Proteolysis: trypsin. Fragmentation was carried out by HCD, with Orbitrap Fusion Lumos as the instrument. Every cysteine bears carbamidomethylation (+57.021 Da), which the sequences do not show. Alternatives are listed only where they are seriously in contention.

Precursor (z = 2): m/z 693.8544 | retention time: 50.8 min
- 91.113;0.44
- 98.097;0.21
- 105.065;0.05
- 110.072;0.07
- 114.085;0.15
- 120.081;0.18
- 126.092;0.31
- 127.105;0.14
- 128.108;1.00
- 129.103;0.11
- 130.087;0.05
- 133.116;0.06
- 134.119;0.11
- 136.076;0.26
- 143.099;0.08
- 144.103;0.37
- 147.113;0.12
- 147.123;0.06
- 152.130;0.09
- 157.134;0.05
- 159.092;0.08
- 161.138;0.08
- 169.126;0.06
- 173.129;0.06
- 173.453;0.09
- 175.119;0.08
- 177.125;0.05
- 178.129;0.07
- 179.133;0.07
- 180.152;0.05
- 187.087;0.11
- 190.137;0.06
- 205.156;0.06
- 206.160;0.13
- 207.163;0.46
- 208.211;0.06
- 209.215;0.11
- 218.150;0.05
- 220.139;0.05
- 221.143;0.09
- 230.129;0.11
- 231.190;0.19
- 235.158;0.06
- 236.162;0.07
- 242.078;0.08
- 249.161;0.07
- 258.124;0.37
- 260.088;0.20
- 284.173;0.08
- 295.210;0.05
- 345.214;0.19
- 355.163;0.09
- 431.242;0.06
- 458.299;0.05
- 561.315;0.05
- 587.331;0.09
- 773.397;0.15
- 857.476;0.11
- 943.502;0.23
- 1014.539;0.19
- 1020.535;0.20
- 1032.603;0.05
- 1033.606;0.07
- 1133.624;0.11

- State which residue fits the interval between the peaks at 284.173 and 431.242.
  The residue matching the gap of 147.069 is phenylalanine (F), residue mass 147.068.

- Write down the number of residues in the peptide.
  Its length is 14 residues.

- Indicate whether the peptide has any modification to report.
  No modification to report.

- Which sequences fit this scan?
  1. DGSIAGIADGVFHK: very strong

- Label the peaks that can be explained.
  147.113,y1
284.173,y2
431.242,y3
587.331,y5
773.397,y7
943.502,y9
1014.539,y10
260.088,b3
129.103,y1-H2O
130.087,y1-NH3
242.078,b3-H2O
355.163,b4-H2O
110.072,H immonium
120.081,F immonium